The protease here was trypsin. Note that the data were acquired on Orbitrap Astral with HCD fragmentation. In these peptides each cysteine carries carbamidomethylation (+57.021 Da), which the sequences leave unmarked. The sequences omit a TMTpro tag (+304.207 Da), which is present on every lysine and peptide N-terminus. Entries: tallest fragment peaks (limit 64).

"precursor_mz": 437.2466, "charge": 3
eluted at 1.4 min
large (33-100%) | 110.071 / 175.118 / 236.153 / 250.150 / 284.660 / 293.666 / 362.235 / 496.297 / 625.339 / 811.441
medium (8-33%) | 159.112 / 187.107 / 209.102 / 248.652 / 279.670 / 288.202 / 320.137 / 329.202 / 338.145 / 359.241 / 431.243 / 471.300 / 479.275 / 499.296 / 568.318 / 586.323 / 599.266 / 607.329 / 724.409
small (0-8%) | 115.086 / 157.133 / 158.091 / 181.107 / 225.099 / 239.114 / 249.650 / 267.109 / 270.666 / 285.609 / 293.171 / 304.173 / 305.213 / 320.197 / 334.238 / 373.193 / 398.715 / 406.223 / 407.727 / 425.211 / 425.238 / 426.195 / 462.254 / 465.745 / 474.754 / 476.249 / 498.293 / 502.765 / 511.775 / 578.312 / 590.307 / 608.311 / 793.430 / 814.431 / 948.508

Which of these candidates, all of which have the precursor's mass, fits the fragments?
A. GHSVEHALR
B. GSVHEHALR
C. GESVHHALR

GHSVEHALR, option A. Matching the b and y ions to the spectrum gives 20 for A, 15 for B and 14 for C.

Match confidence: almost certain
Ions assigned:
mz,ion
110.071,H immonium
158.091,y1-NH3
159.112,internal SV-CO
175.118,y1
181.107,internal HA-CO
187.107,internal SV
209.102,internal HA
225.099,internal HS
239.114,internal EH-CO
248.652,y4²⁺
250.150,b2²⁺
267.109,internal EH
284.660,b3-H2O²⁺
288.202,y2
293.666,b3²⁺
305.213,tag ion
320.137,internal EHA-H2O
334.238,a1
338.145,internal EHA
359.241,y3
362.235,b1
398.715,b5-H2O²⁺
406.223,y7²⁺
407.727,b5²⁺
431.243,precursor-H2O³⁺
465.745,y8-H2O²⁺
471.300,a2
474.754,y8²⁺
476.249,b6²⁺
479.275,y4-NH3
496.297,y4
499.296,b2
502.765,b7-H2O²⁺
511.775,b7²⁺
586.323,b3
607.329,y5-H2O
608.311,y5-NH3
625.339,y5
724.409,y6
793.430,y7-H2O
811.441,y7
814.431,b5
948.508,y8